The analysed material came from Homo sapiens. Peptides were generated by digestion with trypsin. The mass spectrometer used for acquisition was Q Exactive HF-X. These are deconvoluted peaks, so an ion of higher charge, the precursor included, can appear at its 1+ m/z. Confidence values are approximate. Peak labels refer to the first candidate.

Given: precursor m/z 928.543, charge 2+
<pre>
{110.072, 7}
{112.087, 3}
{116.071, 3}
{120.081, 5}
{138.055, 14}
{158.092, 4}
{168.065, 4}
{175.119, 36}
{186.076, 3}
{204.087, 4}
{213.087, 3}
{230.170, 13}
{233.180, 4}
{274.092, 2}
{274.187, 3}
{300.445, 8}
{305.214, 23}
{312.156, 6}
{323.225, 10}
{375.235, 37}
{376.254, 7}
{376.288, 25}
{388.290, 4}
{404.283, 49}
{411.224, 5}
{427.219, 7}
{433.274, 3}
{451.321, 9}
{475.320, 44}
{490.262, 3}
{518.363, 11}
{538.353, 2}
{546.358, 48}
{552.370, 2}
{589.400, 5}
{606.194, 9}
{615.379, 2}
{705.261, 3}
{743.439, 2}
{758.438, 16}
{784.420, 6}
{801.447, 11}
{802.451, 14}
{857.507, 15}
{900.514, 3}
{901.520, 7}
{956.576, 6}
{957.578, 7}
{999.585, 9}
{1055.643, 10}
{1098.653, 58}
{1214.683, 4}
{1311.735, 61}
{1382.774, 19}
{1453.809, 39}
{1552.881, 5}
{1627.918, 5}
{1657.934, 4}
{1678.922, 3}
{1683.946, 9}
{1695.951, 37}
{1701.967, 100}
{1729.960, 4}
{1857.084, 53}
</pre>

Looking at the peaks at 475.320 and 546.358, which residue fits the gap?
The two peaks differ by 71.038; this matches alanine (A), residue mass 71.037.

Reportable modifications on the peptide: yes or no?
Yes - a TMTpro tag on the N-terminus.

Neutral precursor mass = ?
1855.071 Da, calculated as (m/z − 1.00728) × 2.

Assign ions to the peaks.
175.119: y1 +R | 274.187: y2 +V | 375.235: y3 +T | 490.262: y4 +D | 801.447: y7 +PTL | 900.514: y8 +V | 999.585: y9 +V | 1098.653: y10 +V | 404.283: b1 +[TMTpro]-V | 475.320: b2 +A | 546.358: b3 +A | 758.438: b5 +PD | 857.507: b6 +V | 956.576: b7 +V | 1055.643: b8 +V | 158.092: y1-NH3 | 784.420: y7-NH3 | 376.288: a1 | 518.363: a3 | 213.087: internal-PD | 312.156: internal-PDV | 411.224: internal-PDVV | 427.219: internal-PTLD | 112.087: imm. R-NH3 | 305.214: whole tag | 957.578: b7 13C

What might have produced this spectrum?
[TMTpro]-VAAPDVVVPTLDTVR
Estimated probability: 0.99